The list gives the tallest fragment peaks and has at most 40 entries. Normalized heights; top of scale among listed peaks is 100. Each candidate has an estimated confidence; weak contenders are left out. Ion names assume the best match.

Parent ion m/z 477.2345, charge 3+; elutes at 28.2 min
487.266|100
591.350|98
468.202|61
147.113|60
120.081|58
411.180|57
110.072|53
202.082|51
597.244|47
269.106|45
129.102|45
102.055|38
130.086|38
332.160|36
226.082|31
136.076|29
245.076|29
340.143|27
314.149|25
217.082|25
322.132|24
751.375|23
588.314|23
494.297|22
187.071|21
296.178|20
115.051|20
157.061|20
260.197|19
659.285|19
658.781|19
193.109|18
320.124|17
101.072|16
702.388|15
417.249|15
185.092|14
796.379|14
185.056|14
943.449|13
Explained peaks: 147.113: y1+; 260.197: y2+; 494.297: y4+; 591.350: y5+; 296.178: y5++; 269.106: b2+; 340.143: b3+; 411.180: b4+; 468.202: b5+; 597.244: b6+; 129.102: y1-H2O+; 130.086: y1-NH3+; 702.388: y6-NH3+; 322.132: b3-H2O+; 185.092: internal-PS; 187.071: internal-GE; 314.149: internal-PSF-H2O; 332.160: internal-PSF; 101.072: Imm-Q; 102.055: Imm-E; 110.072: Imm-H; 120.081: Imm-F
Proposed peptide: HMAAGENQPSFIK, 99%
Modifications: none
Chemical formula: C62H96N18O19S
Calculated mass: 1428.6820 Da
Precursor error: -0.2 ppm
Cleavages seen: 9 of 12
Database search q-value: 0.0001
Neutral mass: 1428.682 Da
Order not shown by the fragments: H1-M2, N7-Q8, S10-F11

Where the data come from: Taxon: Toxoplasma gondii GT1. Digestion enzyme: trypsin. Spectra were acquired on Q Exactive Plus.